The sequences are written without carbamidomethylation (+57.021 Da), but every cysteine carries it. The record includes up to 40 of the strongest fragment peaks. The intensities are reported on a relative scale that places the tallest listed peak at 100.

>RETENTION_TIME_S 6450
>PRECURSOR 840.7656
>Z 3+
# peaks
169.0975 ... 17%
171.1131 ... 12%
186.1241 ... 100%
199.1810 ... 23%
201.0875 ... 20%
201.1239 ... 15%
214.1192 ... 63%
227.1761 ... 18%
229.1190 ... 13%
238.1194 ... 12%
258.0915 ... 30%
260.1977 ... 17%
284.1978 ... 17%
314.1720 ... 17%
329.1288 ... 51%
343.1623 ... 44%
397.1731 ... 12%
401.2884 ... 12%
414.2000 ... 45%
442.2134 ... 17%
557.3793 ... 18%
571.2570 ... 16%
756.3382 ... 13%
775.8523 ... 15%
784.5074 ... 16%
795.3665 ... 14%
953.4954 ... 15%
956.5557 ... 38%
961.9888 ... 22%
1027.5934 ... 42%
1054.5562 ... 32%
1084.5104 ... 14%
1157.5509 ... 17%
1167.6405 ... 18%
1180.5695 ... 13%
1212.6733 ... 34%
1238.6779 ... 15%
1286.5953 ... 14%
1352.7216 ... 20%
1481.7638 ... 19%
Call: NVEAIAPCALENAITNHEAELIK, near certain, 99%
Mods: only the fixed ones | Calculated mass: 2519.2690 Da | Precursor mass error: +2.4 ppm | Explained intensity: 67% | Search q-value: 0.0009 | Protein: Glutamate dehydrogenase (gluD, D5RE87) | Location: 291-313 | Organism: Fusobacterium nucleatum | Neutral mass: 2519.275 Da | Specificity: one end was not made by the enzyme | Residues whose order the peaks leave open: N1-V2, I5-A6, P7-L10, T15-L21, I22-K23
Marked peaks: y2 260.1977; y9 1054.5562; y10 1167.6405; y11 1238.6779; y12 1352.7216; y13 1481.7638; y17²⁺ 961.9888; b2 214.1192; b3 343.1623; b4 414.2000; b4-NH3 397.1731; a2 186.1241; int AP 169.0975; int LI-CO 199.1810; int EA 201.0875; int VE-CO 201.1239; int LI 227.1761; int VE 229.1190; int PC 258.0915; int EAI 314.1720; int APC 329.1288; int IAPC 442.2134; int PCALE 571.2570

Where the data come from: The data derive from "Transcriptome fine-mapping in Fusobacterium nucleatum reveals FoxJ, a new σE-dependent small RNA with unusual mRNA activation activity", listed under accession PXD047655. Sample origin: Fusobacterium nucleatum subsp. nucleatum ATCC 23726. Gel band excision with in-gel trypsin digestion, or reduction/alkylation, acetone precipitation, Lys-C/trypsin digestion of total protein; nanoLC-MS/MS on Orbitrap Fusion ETD with EASY-nLC 1000; MaxQuant label-free quantification. Conditions of this sample: strain: ATCC 23726; material: cells; genome: NZ_CP028109.1. Digestion of the proteins employed trypsin. Measured on Orbitrap Fusion (HCD).